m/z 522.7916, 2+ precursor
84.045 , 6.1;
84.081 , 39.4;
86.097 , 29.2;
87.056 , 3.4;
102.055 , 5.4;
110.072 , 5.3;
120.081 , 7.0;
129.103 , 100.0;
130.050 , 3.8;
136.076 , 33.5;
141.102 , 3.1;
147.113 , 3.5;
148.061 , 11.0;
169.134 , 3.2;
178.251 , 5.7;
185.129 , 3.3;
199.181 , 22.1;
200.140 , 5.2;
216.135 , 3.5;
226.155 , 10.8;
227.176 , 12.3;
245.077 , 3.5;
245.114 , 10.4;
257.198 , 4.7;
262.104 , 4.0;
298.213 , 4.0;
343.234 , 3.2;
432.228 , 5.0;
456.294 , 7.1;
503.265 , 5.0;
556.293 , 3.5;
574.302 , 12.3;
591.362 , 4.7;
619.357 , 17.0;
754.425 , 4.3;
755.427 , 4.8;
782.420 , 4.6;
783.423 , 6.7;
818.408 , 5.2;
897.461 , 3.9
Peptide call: ILAATMKAPE (90%)
Modifications: none; Monoisotopic mass: 1043.5685 Da; Mass error: +0.1 ppm; Share of listed intensity explained: 36%; Cleavages seen: 4 of 9; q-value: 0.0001; From protein: RING-type E3 ubiquitin-protein ligase PPIL2 (PPIL2, Q13356); Species: Homo sapiens; Residues the ladder does not order: A4-A8
Fragment matches: 84.045 (imm. E-H2O); 84.081 (imm. K-NH3); 86.097 (imm. L/I); 102.055 (imm. E); 130.050 (y1-H2O); 148.061 (y1); 199.181 (a2); 227.176 (b2); 245.114 (y2); 298.213 (b3); 432.228 (internal ATMK); 818.408 (y8)

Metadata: Sample: Homo sapiens. HA/SBP-tagged ACAD10 affinity-purified from HepG2 lysate with anti-HA or streptavidin beads; S-Trap digestion with trypsin/LysC; nano-LC reversed-phase C18 gradient; Orbitrap Fusion Lumos DDA with HCD, Orbitrap MS1/MS2; Proteome Discoverer Sequest search. Tandem mass spectra were obtained on Orbitrap Fusion Lumos by means of HCD fragmentation.